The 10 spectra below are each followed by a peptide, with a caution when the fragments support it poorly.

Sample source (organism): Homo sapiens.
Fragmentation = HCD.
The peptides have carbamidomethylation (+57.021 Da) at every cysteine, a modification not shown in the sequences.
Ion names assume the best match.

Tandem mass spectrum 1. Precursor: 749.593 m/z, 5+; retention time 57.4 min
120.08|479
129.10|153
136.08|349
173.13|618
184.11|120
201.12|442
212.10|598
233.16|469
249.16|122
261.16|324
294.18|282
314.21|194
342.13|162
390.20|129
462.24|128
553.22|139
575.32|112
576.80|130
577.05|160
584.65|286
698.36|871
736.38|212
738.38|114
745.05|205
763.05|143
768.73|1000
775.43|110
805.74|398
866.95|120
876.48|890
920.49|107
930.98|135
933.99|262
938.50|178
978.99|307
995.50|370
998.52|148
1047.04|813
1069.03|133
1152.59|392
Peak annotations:
ion	m/z
y15(2+)	876.48
y15(3+)	584.65
y16(2+) +D	933.99
y18(2+) +PE	1047.04
y18(3+)	698.36
y19(3+) +N	736.38
y20(2+) +P	1152.59
y20(3+)	768.73
b2 +SI	201.12
b3 +I	314.21
b7	775.43
b8 +Y	938.50
b8-H2O	920.49
a2	173.13
int(PN-CO)	184.11
int(PN)	212.10
int(LF-CO)	233.16
int(LF)	261.16
int(PED)	342.13
int(FLE)	390.20
int(YGLQ)	462.24
int(PNPED)	553.22
immonium F	120.08
immonium Y	136.08
Ranked matches: {"SIIYGLQYLFLEPNPEDPLNKEAAEVLQNNRR": "90%"}
Explained intensity: 75% | Observed mass: 3742.929 Da | Order not shown by the fragments: S1-I2, Y4-Q7, L9-E12, P15-E16, P18-R32

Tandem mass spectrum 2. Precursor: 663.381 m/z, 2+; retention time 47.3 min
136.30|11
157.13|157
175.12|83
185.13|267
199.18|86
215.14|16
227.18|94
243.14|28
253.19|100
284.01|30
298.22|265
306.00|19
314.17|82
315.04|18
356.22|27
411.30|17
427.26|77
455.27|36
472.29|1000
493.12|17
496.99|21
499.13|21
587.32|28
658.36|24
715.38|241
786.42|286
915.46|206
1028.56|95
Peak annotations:
ion	m/z
y1 +R	175.12
y4 +PSL	472.29
y5 +D	587.32
y6 +A	658.36
y7 +G	715.38
y8 +A	786.42
y9 +E	915.46
y10 +L	1028.56
b2 +AL	185.13
b3 +L	298.22
b4 +L	411.30
y4-NH3	455.27
a2	157.13
int(LL-CO)	199.18
int(LE-CO)	215.14
int(LL)	227.18
int(LE)	243.14
int(LEA)	314.17
int(LLE)	356.22
int(LLEA)	427.26
Ranked matches: {"ALLLEAGADPSLR": "99%"}
Explained intensity: 93% | Observed mass: 1324.747 Da | Order not shown by the fragments: A1-L2, P10-L12

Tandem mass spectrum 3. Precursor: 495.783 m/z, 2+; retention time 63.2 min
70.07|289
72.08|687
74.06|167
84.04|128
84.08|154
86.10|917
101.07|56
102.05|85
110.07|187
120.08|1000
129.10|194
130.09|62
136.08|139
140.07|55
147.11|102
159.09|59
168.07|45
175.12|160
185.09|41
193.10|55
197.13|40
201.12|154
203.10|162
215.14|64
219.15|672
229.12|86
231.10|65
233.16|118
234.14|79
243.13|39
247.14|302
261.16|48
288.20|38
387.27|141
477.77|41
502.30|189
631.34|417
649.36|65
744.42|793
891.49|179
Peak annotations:
ion	m/z
y1 +K	147.11
y3 +GG	261.16
y1-H2O	129.10
y1-NH3	130.09
immonium E-H2O	84.04
immonium K-NH3	84.08
immonium L/I	86.10
immonium E	102.05
immonium F	120.08
Ranked matches: {"[Acetyl]-GFLEKLGGK": "45%", "TTLKREDK": "10%", "none of these": "45%"}
Observed mass: 989.551 Da

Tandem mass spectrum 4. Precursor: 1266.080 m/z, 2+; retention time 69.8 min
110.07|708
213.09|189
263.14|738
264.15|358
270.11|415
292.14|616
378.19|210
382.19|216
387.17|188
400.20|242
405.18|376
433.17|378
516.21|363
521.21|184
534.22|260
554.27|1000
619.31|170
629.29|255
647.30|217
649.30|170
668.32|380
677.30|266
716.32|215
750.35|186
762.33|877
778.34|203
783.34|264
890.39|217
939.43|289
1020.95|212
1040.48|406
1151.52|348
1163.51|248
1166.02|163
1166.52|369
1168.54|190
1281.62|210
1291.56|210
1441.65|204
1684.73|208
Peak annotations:
ion	m/z
y2 +PF	263.14
y3 +H	400.20
y5 +PG	554.27
y6 +N	668.32
y7 +D	783.34
y9 +GV	939.43
y10 +T	1040.48
y11 +Q	1168.54
y12 +I	1281.62
y13 +C	1441.65
y15 +DQ	1684.73
y21(2+)	1166.02
y3-H2O	382.19
y11-NH3	1151.52
b7-H2O	716.32
int(PN[Deamidated])	213.09
int(PN[Deamidated]G)	270.11
int(PGH)	292.14
int(PN[Deamidated]GY)	433.17
int(PN[Deamidated]GYT)	534.22
int(PN[Deamidated]GYTL)	647.30
immonium H	110.07
y21(2+)+i	1166.52
Ranked matches: {"VTPN[Deamidated]GYTLDQCIQTGVDNPGHPF": "99%"}
Explained intensity: 64% | Observed mass: 2530.145 Da | Order not shown by the fragments: V1-T2, P3-L8, D9-Q10, G15-V16, P19-G20, P22-F23

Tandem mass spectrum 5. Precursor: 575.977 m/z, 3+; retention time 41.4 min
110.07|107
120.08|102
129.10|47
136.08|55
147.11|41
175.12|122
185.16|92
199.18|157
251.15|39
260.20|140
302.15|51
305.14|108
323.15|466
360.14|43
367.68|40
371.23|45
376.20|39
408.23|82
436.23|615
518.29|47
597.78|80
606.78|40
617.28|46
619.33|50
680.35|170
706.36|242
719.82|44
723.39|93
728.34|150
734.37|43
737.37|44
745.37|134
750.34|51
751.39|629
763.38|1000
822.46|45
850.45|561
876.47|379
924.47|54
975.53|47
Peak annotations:
ion	m/z
y1 +K	147.11
y2 +L	260.20
y4 +EE	518.29
y5 +T	619.33
y6 +S	706.36
y7 +G	763.38
y8 +I	876.47
y9 +V	975.53
b3 +NAH	323.15
b4 +L	436.23
b6 +PF	680.35
b7 +A	751.39
b7(2+)	376.20
b8 +V	850.45
y1-H2O	129.10
y3-H2O	371.23
y7-H2O	745.37
b3-H2O	305.14
b7-NH3(2+)	367.68
a4	408.23
a7	723.39
a8	822.46
int(HL)	251.15
int(TEE)	360.14
immonium H	110.07
immonium F	120.08
Ranked matches: {"NAHLPFAVIGSTEELK": "99%"}
Explained intensity: 84% | Observed mass: 1724.909 Da | Order not shown by the fragments: N1-H3, P5-F6

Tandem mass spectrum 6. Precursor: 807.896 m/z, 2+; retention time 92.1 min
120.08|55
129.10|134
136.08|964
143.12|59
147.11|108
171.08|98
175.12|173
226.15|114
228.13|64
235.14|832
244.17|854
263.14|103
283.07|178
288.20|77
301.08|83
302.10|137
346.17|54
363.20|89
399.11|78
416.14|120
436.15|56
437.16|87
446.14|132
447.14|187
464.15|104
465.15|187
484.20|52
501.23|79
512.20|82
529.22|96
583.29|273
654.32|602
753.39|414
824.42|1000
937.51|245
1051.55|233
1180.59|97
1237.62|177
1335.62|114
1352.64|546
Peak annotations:
ion	m/z
y1 +R	175.12
y3 +ST	363.20
y5 +GY	583.29
y6 +A	654.32
y7 +V	753.39
y8 +A	824.42
y9 +I	937.51
y10 +N	1051.55
y11 +E	1180.59
y12 +G	1237.62
y13 +N[Deamidated]	1352.64
b2 +YV	263.14
y3-NH3	346.17
y13-NH3	1335.62
a2	235.14
int(NI)	228.13
int(N[Deamidated]GE)	302.10
int(N[Deamidated]GEN)	416.14
immonium Y	136.08
Ranked matches: {"YVN[Deamidated]GENIAVAGYSTR": "99%"}
Explained intensity: 68% | Observed mass: 1613.777 Da | Order not shown by the fragments: Y1-V2, G11-Y12, S13-T14

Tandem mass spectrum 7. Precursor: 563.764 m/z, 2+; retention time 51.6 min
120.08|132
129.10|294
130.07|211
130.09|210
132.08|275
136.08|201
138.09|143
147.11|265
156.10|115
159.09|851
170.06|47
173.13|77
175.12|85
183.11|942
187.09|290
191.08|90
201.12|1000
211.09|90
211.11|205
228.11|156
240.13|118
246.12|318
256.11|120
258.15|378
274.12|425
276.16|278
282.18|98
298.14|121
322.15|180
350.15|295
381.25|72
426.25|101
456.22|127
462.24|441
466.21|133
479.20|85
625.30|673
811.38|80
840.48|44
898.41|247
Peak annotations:
ion	m/z
y1 +K	147.11
y2 +E	276.16
y3 +W	462.24
y4 +Y	625.30
y5 +W	811.38
y6 +S	898.41
y1-H2O	129.10
y1-NH3	130.09
y2-H2O	258.15
b2-H2O	211.11
b3-H2O	298.14
a2	201.12
int(SW-CO)	246.12
int(SW-H2O)	256.11
int(SW)	274.12
int(WY-CO)	322.15
int(WY)	350.15
int(YWE)	479.20
immonium Y	136.08
immonium W	159.09
Ranked matches: {"Q[Deamidated]VSWYWEK": "99%"}
Explained intensity: 67% | Observed mass: 1125.513 Da | Order not shown by the fragments: Q1-V2

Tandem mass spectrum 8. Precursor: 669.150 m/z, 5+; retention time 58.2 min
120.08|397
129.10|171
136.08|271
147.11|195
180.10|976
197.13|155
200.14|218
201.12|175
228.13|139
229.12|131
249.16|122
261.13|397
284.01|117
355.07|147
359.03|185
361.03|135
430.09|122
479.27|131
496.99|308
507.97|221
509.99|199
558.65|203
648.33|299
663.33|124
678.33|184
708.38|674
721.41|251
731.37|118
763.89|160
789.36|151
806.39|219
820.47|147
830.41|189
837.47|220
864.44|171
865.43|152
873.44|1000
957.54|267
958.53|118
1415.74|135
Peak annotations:
ion	m/z
y1 +K	147.11
y6	721.41
y7 +V	820.47
y8 +H	957.54
y8(2+)	479.27
y12	1415.74
y12(2+)	708.38
y15(2+) +SNE	873.44
y22(3+)	830.41
y1-H2O	129.10
y2-H2O	200.14
y2-NH3	201.12
y13-H2O(2+)	763.89
y15-H2O(2+)	864.44
b5-H2O(2+)	261.13
immonium F	120.08
Ranked matches: {"NHSSLKKGDTVALLMSNEPDFVHVWFGLAK at M+1": "55%", "none of these": "45%"}
Observed mass: 3340.714 Da (M+1 peak)

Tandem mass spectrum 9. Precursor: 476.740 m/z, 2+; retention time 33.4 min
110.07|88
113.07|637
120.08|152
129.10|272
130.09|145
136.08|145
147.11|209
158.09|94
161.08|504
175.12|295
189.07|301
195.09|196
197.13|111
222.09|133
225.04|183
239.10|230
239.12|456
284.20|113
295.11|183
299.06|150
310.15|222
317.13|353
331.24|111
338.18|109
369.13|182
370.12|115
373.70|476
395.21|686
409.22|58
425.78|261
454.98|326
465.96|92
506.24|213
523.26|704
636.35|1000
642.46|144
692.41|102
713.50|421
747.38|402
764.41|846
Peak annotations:
ion	m/z
y1 +R	175.12
y2 +Y	338.18
y3 +G	395.21
y4 +Q	523.26
y5 +L	636.35
y6 +Q	764.41
b2 +GM	189.07
b3 +Q	317.13
y1-NH3	158.09
y4-NH3	506.24
y6-NH3	747.38
a2	161.08
immonium Y	136.08
Ranked matches: {"GMQLQGYR": "99%"}
Explained intensity: 49% | Observed mass: 951.465 Da | Order not shown by the fragments: G1-M2

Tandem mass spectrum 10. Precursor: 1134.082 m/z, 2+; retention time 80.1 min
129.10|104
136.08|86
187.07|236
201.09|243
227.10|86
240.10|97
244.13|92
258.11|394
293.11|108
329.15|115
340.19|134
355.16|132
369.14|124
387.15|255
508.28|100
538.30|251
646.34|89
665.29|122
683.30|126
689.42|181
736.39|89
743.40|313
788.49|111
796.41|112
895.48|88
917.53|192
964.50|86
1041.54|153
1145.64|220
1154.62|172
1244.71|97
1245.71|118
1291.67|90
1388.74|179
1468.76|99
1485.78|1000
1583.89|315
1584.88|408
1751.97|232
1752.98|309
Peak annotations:
ion	m/z
y7	689.42
y8 +V	788.49
y9 +E	917.53
y11 +EV	1145.64
y12 +V	1244.71
y15 +PEL	1583.89
y17 +PA	1751.97
b2 +GE	187.07
b3 +A	258.11
b4 +E	387.15
b7 +QPA	683.30
y1-H2O	129.10
b3-H2O	240.10
b4-H2O	369.14
b7-H2O	665.29
int(VGS)	244.13
int(AEQ)	329.15
int(PEL)	340.19
int(EQP)	355.16
int(PAPEL)	508.28
y12+i	1245.71
y15+i	1584.88
y17+i	1752.98
Ranked matches: {"GEAEQPAPELVEVEVGSTALLK at M+1": "80%", "GEAEQ[Deamidated]PAPELVEVEVGSTALLK": "10%"}
Deamidation and a 13C precursor both add about 1 Da.
Observed mass: 2266.149 Da (M+1 peak)